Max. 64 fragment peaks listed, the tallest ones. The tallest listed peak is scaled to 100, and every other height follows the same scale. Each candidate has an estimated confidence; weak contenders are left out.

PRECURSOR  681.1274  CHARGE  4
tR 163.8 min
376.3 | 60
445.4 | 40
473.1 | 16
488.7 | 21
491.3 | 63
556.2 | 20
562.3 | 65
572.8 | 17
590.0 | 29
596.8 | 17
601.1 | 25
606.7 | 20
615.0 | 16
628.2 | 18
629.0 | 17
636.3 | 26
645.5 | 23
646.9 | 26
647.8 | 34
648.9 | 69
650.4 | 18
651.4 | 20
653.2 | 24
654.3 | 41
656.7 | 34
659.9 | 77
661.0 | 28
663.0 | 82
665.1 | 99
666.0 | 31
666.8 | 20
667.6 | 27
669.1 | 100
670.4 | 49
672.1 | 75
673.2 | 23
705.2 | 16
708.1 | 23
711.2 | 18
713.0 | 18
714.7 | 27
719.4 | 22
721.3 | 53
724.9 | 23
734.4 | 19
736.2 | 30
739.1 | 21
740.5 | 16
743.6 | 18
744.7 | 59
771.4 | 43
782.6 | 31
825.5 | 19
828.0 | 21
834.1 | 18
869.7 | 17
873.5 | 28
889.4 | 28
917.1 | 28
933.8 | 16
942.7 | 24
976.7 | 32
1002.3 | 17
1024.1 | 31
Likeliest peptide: [TMT6plex]-GFGDLK[Acetyl]SPAGLQVLNDYLADK[TMT6plex]
Reliability: almost certain
Mods: a TMT 6/10/11-plex tag on the N-terminus, acetylation on K6 and a TMT 6/10/11-plex tag on K21
Formula: C118[13C]8H199N27[15N]2O37
Matched intensity: 29%
Backbone bonds with an ion: 11 of 20
Protein match: Elongation factor 1-beta (EEF1B2, P24534)
Position in protein: 2-22
Observed mass: 2720.480 Da
Order not fixed by the main ion series: G1-G3, D4-L5, P8-A9, G10-V13, N15-D16, A19-D20
Peak annotations: 376.3 = y1+; 445.4 = b6++; 491.3 = y2+ or b3+; 562.3 = y3+; 572.8 = b9++; 713.0 = b12-H2O++; 719.4 = b5+; 744.7 = y18+++; 771.4 = b13++; 828.0 = b14++; 873.5 = y14++; 889.4 = b6+; 917.1 = y15++; 942.7 = b16++; 976.7 = b7+; 1002.3 = y16++; 1024.1 = b17++

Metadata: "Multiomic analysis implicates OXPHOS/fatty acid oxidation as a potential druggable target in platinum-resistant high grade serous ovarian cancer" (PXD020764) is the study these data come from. The sample was sourced from Homo sapiens. Conditions of this sample: material: cells; health: high grade serous ovarian cancer; extract: acetyl-lysine peptide enrichment (acetylome); multiplexed conditions: cell line pairs (platinum-sensitive and resistant), carboplatin 8 h, 24 h or vehicle, plus bridge channel. Proteins were subjected to digestion with trypsin. Tandem mass spectra were obtained on Orbitrap Fusion by means of CID fragmentation. Fragment m/z values are accurate only to about 0.5.